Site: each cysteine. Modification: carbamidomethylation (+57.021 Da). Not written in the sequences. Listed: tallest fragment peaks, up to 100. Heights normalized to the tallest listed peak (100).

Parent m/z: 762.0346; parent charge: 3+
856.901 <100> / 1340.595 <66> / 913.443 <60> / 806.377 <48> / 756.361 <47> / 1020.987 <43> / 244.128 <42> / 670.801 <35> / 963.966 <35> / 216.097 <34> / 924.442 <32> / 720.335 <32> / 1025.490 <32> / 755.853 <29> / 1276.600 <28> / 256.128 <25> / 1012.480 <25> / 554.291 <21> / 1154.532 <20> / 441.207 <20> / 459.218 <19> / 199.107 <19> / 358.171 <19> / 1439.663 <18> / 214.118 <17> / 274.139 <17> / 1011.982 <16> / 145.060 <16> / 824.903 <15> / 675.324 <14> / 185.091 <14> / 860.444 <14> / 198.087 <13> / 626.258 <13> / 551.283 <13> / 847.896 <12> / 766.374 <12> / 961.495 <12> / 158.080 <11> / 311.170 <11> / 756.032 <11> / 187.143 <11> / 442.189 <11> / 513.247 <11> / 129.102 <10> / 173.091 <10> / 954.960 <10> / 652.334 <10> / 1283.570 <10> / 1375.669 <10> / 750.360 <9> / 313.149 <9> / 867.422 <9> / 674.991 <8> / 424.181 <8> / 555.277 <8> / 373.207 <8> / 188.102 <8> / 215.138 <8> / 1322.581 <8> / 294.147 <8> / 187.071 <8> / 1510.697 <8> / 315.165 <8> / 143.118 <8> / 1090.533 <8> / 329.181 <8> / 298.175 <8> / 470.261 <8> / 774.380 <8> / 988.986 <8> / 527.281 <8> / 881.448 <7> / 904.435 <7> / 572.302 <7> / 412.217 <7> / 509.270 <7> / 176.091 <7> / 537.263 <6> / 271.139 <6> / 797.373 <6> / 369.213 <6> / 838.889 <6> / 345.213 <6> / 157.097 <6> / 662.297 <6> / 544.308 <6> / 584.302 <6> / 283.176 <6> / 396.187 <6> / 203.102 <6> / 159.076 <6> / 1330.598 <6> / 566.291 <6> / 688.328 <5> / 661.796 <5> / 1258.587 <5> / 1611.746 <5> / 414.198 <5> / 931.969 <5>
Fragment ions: none
Top candidate: no peptide assigned
Observed mass: 2283.082 Da

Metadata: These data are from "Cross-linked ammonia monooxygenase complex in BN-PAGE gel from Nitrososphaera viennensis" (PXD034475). This one is from Nitrososphaera viennensis EN76. The sample: strain: EN76; material: membrane protein complex (ammonia monooxygenase band); treatment: DSSO cross-linking; medium: freshwater medium with ammonium chloride and pyruvate, continuous culture; extract: DDM membrane extract, BN-PAGE band 7. Digestion was done with trypsin. Fragment spectra were generated by HCD and measured on Q Exactive HF.